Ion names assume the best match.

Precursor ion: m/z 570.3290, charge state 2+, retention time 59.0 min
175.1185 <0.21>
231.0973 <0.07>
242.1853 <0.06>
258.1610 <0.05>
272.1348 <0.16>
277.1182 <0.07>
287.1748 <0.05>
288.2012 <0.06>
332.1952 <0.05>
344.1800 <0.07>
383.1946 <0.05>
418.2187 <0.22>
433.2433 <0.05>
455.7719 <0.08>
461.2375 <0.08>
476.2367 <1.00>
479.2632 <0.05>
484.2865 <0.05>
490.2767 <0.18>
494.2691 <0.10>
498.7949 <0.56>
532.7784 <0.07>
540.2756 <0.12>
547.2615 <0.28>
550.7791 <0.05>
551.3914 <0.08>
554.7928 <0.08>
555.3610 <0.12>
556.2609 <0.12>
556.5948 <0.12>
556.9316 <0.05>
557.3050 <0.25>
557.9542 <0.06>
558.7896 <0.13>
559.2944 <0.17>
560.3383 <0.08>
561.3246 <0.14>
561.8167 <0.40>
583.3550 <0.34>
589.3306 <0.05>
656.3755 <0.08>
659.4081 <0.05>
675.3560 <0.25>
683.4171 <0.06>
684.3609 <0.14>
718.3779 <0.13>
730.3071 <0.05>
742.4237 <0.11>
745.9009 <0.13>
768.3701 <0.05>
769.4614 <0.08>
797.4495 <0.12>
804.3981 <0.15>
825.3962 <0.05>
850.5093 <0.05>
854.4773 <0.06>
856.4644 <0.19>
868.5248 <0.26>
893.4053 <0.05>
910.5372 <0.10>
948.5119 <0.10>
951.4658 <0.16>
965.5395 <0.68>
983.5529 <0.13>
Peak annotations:
175.1185	y1
557.3050	y5
656.3755	y6
769.4614	y7
868.5248	y8
983.5529	y9
272.1348	b2
484.2865	b4
583.3550	b5
850.5093	b8
965.5395	b9
540.2756	y5-17
332.1952	b6-17^2+
948.5119	b9-17
555.3610	a5
561.3246	p-18^2+
561.8167	p-17^2+
383.1946	PGLN[Deamidated] internal
First choice: RDVLVPGLN[Deamidated]R
Match probability: 99%
Other contenders: none
Modified residues: deamidation on N9; Calculated monoisotopic mass: 1138.6459 Da; Error: -2.1 ppm; Bond coverage: 7 of 9; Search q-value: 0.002; Precursor neutral mass: 1138.643 Da

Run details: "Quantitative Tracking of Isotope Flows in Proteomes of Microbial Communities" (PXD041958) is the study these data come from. Sample conditions: organism: acid mine drainage microbial community; material: biofilm; time: time point 0; setting: laboratory bioreactor, 40 °C, aerobic. Proteins were proteolysed with trypsin. Fragmentation was carried out by CID, with LTQ Orbitrap Velos as the instrument.